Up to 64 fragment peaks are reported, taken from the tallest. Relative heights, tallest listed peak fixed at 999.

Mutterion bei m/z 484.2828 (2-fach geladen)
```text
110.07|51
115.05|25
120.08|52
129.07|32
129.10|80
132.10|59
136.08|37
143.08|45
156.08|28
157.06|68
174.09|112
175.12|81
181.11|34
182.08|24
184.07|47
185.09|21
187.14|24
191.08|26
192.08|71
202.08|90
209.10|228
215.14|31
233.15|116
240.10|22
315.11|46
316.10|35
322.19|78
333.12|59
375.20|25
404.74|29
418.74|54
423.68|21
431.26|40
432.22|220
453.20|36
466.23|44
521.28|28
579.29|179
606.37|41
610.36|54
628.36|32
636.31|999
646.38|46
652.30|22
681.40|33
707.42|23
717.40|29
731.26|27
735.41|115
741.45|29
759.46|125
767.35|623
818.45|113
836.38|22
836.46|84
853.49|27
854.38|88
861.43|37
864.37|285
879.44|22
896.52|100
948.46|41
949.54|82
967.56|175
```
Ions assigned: 132.10 is y1 +I, 233.15 is y2 +T, 646.38 is y6, 759.46 is y7 +I, 896.52 is y8 +H, 209.10 is b2 +AH, 322.19 is b3 +I, 606.37 is b6 +KGV, 735.41 is b7 +E, 836.46 is b8 +T, 418.74 is b8 2+, 215.14 is y2-H2O, 628.36 is y6-H2O, 741.45 is y7-H2O, 717.40 is b7-H2O, 818.45 is b8-H2O, 181.11 is a2, 707.42 is a7, 967.56 is parent, 110.07 is imm. H
Hits:
1. AHIKGVETI, confident
PTMs: none
Formula: C43H74N12O13
Theoretical neutral mass: 966.5498 Da
Precursor mass error: +1.3 ppm
Protein match: Dihydrolipoyllysine-residue acetyltransferase component of pyruvate dehydrogenase complex, mitochondrial (DLAT, P10515)
Measured neutral mass: 966.551 Da
Stretches of unproven order: K4-V6
Probably co-isolated: NSMGFGAER [z=2] - 175.12 is y1, 202.08 is b2, 333.12 is b3, 375.20 is y3, 432.22 is y4, 579.29 is y5, 636.31 is y6, 767.35 is y7, 854.38 is y8

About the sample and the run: Sample: Homo sapiens. Sample conditions: material: primary tumor tissue (colon); clinical group: colorectal adenocarcinoma; extract: HLA class I peptides (W6/32 immunoprecipitation). Proteolytic digestion was not part of the sample preparation. Data were collected on Orbitrap Ascend.